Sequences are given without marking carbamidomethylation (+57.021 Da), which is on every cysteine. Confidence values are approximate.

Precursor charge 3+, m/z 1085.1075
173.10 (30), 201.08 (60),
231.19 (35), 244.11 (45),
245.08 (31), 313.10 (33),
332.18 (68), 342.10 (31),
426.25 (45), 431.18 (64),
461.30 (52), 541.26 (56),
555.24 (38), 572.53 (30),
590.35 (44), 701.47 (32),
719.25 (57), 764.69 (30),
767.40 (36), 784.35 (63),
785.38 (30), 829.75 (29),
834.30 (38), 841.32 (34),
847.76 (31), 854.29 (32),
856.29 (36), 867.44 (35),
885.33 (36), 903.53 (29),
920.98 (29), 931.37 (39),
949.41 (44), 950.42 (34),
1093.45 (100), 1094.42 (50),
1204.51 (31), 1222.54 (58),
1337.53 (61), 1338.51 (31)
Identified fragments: 1093.45 -> y10, 332.18 -> y3, 431.18 -> b4, 1337.53 -> y12, 201.08 -> b2, 1222.54 -> y11, 719.25 -> y6, 461.30 -> y4, 1094.42 -> y10 13C, 949.41 -> y8, 590.35 -> y5, 834.30 -> y7, 856.29 -> y15^2+, 231.19 -> y4^2+, 950.42 -> y8 13C, 1338.51 -> y12 13C, 173.10 -> a2
Proposed peptide: AEETPSQLDQDTQVQDMDEGSDDEEEGQK (probable, 90%)
Modified residues: none
Molecular formula: C127H197N35O63S
Bonds covered: 12 of 28
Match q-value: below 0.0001
Source protein: Splicing factor 3A subunit 1 (Sf3a1, Q8K4Z5)
Observed mass: 3252.301 Da
Residues the ladder does not order: A1-E2, E3-T4, P5-V14, Q15-M17, G20-S21, G27-K29

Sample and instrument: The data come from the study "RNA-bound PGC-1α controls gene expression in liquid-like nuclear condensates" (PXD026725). Sample organism: Mus musculus. Peptides were generated by digestion with trypsin. MS2 resolution: low (0.5 m/z tolerance).